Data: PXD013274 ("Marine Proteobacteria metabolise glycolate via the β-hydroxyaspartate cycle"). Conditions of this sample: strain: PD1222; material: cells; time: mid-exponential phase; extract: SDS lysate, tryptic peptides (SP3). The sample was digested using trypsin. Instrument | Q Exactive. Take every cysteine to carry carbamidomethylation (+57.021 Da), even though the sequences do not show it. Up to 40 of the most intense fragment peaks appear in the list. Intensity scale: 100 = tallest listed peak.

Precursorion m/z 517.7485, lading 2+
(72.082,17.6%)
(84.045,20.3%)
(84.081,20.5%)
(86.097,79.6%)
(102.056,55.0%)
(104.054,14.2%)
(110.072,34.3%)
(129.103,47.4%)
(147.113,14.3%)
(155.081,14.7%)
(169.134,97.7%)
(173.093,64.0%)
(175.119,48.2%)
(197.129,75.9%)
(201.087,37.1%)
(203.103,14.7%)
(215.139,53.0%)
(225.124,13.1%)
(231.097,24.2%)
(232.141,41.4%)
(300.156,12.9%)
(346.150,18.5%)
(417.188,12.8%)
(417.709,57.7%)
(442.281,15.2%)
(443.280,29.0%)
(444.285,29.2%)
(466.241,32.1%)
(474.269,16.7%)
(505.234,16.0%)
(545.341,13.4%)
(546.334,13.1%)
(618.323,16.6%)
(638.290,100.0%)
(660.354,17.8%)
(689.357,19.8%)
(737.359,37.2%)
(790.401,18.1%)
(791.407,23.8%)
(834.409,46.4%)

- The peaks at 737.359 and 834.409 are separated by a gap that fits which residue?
  The gap is 97.050, which matches proline (P), residue mass 97.053.

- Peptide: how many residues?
  It contains 10 residues.

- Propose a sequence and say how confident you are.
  {"AEPVGDGSFR": 0.99}

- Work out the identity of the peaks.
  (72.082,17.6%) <imm. V>
(84.045,20.3%) <imm. E-H2O>
(84.081,20.5%) <?>
(86.097,79.6%) <?>
(102.056,55.0%) <imm. E>
(104.054,14.2%) <?>
(110.072,34.3%) <?>
(129.103,47.4%) <?>
(147.113,14.3%) <?>
(155.081,14.7%) <?>
(169.134,97.7%) <?>
(173.093,64.0%) <a2+>
(175.119,48.2%) <y1+>
(197.129,75.9%) <?>
(201.087,37.1%) <b2+>
(203.103,14.7%) <?>
(215.139,53.0%) <?>
(225.124,13.1%) <?>
(231.097,24.2%) <?>
(232.141,41.4%) <?>
(300.156,12.9%) <?>
(346.150,18.5%) <?>
(417.188,12.8%) <?>
(417.709,57.7%) <y8++>
(442.281,15.2%) <?>
(443.280,29.0%) <?>
(444.285,29.2%) <?>
(466.241,32.1%) <y4+>
(474.269,16.7%) <?>
(505.234,16.0%) <?>
(545.341,13.4%) <?>
(546.334,13.1%) <?>
(618.323,16.6%) <?>
(638.290,100.0%) <y6+>
(660.354,17.8%) <?>
(689.357,19.8%) <?>
(737.359,37.2%) <y7+>
(790.401,18.1%) <?>
(791.407,23.8%) <?>
(834.409,46.4%) <y8+>

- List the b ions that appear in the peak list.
  b2.

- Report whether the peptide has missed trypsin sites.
  None.

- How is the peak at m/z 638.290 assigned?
  Peak m/z 638.290 -> y6+: the last 6 residues (GDGSFR), charge 1+.

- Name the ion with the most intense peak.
  That peak, m/z 638.290, is y6+: the last 6 residues (GDGSFR), charge 1+.